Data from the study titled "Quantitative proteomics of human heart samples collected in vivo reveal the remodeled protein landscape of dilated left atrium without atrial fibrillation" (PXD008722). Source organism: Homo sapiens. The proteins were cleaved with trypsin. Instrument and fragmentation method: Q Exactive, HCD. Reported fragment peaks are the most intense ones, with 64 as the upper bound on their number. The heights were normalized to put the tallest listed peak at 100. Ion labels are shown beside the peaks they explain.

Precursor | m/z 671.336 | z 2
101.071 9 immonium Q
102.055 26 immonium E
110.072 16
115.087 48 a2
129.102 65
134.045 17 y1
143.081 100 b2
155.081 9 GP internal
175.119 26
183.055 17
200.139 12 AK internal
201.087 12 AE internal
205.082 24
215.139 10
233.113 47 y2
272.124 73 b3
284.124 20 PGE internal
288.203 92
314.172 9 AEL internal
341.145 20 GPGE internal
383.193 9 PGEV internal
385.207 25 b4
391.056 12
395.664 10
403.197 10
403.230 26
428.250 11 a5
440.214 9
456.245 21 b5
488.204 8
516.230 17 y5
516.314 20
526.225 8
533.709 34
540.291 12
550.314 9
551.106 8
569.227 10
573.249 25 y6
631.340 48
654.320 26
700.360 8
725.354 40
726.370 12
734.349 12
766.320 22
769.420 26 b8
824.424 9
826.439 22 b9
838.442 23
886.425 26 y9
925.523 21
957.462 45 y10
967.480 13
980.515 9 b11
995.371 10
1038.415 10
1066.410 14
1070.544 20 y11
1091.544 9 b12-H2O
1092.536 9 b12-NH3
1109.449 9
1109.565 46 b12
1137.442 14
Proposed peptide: AAELAKGQGPGEVD, 0.99
Explained intensity: 50%
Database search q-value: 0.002
Protein: NADH dehydrogenase [ubiquinone] 1 beta subcomplex subunit 7 (NDUFB7, P17568)
Protein positions: 119-132
Protein's organism: Homo sapiens
Peptide ends: one end was not made by the enzyme
Order not shown by the fragments: K6-Q8, P10-G11